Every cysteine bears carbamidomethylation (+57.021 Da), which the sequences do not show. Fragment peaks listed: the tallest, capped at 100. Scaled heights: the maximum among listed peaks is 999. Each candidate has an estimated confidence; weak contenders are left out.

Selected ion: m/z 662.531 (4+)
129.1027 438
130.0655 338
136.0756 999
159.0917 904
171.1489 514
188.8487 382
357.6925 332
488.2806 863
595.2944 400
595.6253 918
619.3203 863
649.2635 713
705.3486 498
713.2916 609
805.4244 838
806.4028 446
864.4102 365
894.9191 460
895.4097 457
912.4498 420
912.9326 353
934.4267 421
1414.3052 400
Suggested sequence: KYHFECSSEEQCQEWMEALR
Est. probability: 0.90
PTMs: only the fixed ones
Elemental formula: C112H163N31O38S3
Bond coverage: 6 of 19
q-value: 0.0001
From protein: Pleckstrin homology domain-containing family J member 1 (PLEKHJ1, Q9NW61)
Observed mass: 2646.095 Da
Residues the ladder does not order: K1-E5, C6-E10, C12-Q13, E14-W15, E17-R20
Annotation: [(136.0756, "imm. Y"), (159.0917, "imm. W"), (488.2806, "y4+"), (619.3203, "y5+"), (649.2635, "b10++"), (705.3486, "b5+"), (713.2916, "b11++"), (934.4267, "y7+")]

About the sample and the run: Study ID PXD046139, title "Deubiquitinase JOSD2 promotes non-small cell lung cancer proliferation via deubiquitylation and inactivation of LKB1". The sample under study is from Homo sapiens. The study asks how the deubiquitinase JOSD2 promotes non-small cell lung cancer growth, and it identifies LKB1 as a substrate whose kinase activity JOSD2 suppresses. Digestion protease: trypsin. The instrument in this experiment was Q Exactive Plus; ions were fragmented by HCD.